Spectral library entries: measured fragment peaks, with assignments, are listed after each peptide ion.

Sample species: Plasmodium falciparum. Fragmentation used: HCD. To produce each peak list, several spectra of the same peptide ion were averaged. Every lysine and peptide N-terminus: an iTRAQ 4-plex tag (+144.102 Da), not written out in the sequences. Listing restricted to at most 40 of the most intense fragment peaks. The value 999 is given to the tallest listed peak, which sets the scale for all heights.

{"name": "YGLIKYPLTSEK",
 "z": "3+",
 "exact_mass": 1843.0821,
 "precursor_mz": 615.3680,
 "peakList": [[110.071, 138], [136.076, 176, "imm(Y)"], [145.108, 215, "whole tag"], [291.215, 741, "y1+"], [322.188, 209], [402.247, 140, "y2-H2O+"], [404.299, 186], [420.258, 99, "y2+"], [432.284, 363, "b5++"], [450.283, 117, "a3+"], [478.279, 142, "b3+"], [499.352, 124], [499.818, 374], [507.290, 262, "y3+"], [513.815, 749, "b6++"], [543.342, 213], [588.323, 229], [590.327, 999, "y4-H2O+"], [591.370, 91], [593.320, 312], [604.887, 118], [608.339, 508, "y4+"], [609.370, 157, "parent-H2O+++"], [618.884, 223, "b8++"], [627.371, 175, "y8++"], [631.427, 112], [642.410, 235], [663.308, 107], [683.912, 114, "y9++"], [689.398, 177], [709.365, 108], [719.458, 146], [721.420, 120, "y5+"], [733.437, 138], [768.966, 271, "y11++"], [818.475, 549, "y6+"], [849.997, 86], [850.498, 642], [875.479, 133], [981.541, 94, "y7+"]]}
Confidence: high, 99%

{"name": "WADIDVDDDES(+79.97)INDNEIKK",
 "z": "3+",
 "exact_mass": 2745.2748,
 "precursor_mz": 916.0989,
 "peakList": [[145.109, 120, "whole tag"], [185.056, 39], [201.123, 41], [291.215, 281, "y1+"], [331.189, 69, "b1+"], [338.751, 101, "y3++"], [394.267, 59, "y4-H2O++"], [404.299, 40], [419.309, 38], [451.781, 59, "y5-NH3++"], [460.294, 460, "y5++"], [516.252, 34], [517.253, 999, "b3+"], [517.808, 97, "y6++"], [563.412, 348, "y2+"], [566.317, 43, "y7-NH3++"], [574.830, 246, "y7++"], [602.342, 41, "a4+"], [630.336, 216, "b4+"], [631.373, 116, "y8++"], [665.882, 121, "y9-H3PO4++"], [676.496, 176, "y3+"], [721.398, 108], [730.404, 119, "y10-H3PO4++"], [736.836, 47], [745.364, 440, "b5+"], [787.917, 91, "y11-H3PO4++"], [805.538, 58, "y4+"], [844.432, 128, "b6+"], [845.433, 146, "y12-H3PO4++"], [877.437, 90], [882.771, 55], [883.107, 105], [883.440, 607, "parent-H3PO4+++"], [902.944, 57, "y13-H3PO4++"], [919.582, 112, "y5+"], [952.479, 64, "y14-H3PO4++"], [959.459, 78, "b7+"], [1009.991, 43, "y15-H3PO4++"], [1034.609, 40, "y6+"]]}
Confidence: high, 99%